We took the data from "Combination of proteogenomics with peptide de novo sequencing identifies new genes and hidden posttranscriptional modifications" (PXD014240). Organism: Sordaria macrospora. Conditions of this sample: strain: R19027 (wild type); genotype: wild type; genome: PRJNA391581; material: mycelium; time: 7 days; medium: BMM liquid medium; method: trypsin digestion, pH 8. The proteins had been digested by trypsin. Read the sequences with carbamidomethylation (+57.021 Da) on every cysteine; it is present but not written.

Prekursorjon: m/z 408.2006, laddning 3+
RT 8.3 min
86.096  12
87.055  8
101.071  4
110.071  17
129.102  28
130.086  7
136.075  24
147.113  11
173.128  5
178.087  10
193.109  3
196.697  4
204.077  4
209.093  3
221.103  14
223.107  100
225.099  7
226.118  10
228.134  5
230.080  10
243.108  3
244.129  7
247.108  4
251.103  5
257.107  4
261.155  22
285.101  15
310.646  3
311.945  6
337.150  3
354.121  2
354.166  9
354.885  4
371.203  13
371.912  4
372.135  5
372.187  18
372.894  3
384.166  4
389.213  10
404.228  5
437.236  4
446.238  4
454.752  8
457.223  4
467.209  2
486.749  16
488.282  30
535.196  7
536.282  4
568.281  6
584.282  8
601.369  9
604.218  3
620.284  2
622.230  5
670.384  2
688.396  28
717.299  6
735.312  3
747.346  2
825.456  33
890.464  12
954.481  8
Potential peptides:
1. SYM(+15.99)HSIVQNK (prob. 99%)
Calculated mass: 1221.5812 Da
From protein: type I protein arginine methyltransferase (SMACR_05186, A0A8S8ZTW4)
Residues whose order the peaks leave open: none
Peak annotations: 86.096 is Imm-L/I, 87.055 is Imm-N, 101.071 is Imm-Q, 110.071 is Imm-H, 129.102 is y1-H2O, 130.086 is y1-NH3, 136.075 is Imm-Y, 147.113 is y1, 223.107 is a2, 225.099 is int HS, 228.134 is int VQ, 243.108 is int QN, 244.129 is y2-NH3, 251.103 is b2, 257.107 is int M(+15.99)H-CO, 261.155 is y2, 285.101 is int M(+15.99)H, 354.121 is int M(+15.99)HS-H2O, 371.203 is y3-H2O, 372.135 is int M(+15.99)HS, 372.187 is y3-NH3, 389.213 is y3, 404.228 is y7-H2O++, 454.752 is y8-CH4SO++, 486.749 is y8++, 488.282 is y4, 535.196 is b4, 536.282 is y9-CH4SO++, 568.281 is y9++, 601.369 is y5, 604.218 is b5-H2O, 622.230 is b5, 670.384 is y6-H2O, 688.396 is y6, 717.299 is b6-H2O, 735.312 is b6, 825.456 is y7, 954.481 is y8-H2O